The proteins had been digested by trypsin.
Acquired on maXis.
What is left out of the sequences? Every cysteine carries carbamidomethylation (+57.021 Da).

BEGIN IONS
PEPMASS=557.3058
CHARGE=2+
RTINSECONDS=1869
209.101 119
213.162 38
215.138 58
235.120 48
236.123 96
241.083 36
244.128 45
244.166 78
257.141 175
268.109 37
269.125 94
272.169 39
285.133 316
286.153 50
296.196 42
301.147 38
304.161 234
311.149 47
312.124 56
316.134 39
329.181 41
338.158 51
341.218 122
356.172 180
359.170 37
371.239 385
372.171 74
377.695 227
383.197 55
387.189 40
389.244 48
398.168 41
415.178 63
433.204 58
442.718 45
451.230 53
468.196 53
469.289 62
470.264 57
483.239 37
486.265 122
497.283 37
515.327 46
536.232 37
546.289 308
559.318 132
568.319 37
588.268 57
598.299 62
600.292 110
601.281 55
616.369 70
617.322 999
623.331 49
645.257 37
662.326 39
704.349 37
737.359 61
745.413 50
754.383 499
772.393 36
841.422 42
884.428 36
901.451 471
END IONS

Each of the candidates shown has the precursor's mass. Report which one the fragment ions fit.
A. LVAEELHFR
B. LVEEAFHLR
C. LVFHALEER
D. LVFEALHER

LVFHALEER, candidate C.

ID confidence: 0.99
Fragment ions: 209.101 int HA, 213.162 b2, 257.141 int FH-CO, 285.133 int FH, 286.153 y2-H2O, 304.161 y2, 356.172 int FHA, 377.695 y6^2+, 433.204 y3, 442.718 y7-NH3^2+, 451.230 y7^2+, 469.289 a4, 497.283 b4, 546.289 y4, 568.319 b5, 600.292 y5-NH3, 617.322 y5, 737.359 y6-NH3, 754.383 y6, 884.428 y7-NH3, 901.451 y7